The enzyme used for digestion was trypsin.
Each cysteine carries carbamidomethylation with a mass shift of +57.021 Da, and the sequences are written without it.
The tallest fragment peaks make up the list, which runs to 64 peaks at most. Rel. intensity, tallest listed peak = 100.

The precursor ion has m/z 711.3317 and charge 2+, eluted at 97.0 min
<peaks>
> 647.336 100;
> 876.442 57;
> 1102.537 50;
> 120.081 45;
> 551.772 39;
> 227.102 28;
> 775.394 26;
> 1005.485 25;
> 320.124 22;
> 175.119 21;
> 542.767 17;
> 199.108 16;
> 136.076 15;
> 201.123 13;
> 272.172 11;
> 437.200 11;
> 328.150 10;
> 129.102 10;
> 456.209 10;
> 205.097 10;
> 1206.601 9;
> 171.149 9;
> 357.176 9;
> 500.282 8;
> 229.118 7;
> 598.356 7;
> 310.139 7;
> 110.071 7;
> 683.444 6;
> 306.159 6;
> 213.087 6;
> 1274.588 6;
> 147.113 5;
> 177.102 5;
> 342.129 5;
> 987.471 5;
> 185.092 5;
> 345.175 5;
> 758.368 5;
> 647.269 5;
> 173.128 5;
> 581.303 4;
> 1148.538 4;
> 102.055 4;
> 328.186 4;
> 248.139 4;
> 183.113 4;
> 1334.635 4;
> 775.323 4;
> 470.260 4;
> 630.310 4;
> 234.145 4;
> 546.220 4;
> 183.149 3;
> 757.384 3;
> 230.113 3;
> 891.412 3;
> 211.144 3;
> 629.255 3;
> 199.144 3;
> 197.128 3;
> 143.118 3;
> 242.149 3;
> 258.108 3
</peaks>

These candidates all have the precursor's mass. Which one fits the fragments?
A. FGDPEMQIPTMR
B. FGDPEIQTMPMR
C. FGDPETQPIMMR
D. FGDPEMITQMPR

Candidate C.

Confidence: 0.99
Ion assignments:
  647.336 y5
  876.442 y7
  1102.537 y9
  120.081 imm F
  551.772 y9^2
  227.102 int(PE)
  775.394 y6
  1005.485 y8
  320.124 b3
  175.119 y1
  542.767 y9-H2O^2
  199.108 int(PE-CO)
  437.200 y3
  328.150 int(PET)
  456.209 int(PETQ)
  205.097 b2
  310.139 int(PET-H2O)
  306.159 y2
  213.087 int(DP)
  1274.588 y11
  177.102 a2
  342.129 int(DPE)
  987.471 y8-H2O
  185.092 int(DP-CO)
  758.368 y6-NH3
  647.269 b6
  102.055 imm E
  775.323 b7
  630.310 y5-NH3
  546.220 b5
  183.149 int(PI-CO)
  230.113 int(TQ)
  211.144 int(PI)
  629.255 b6-H2O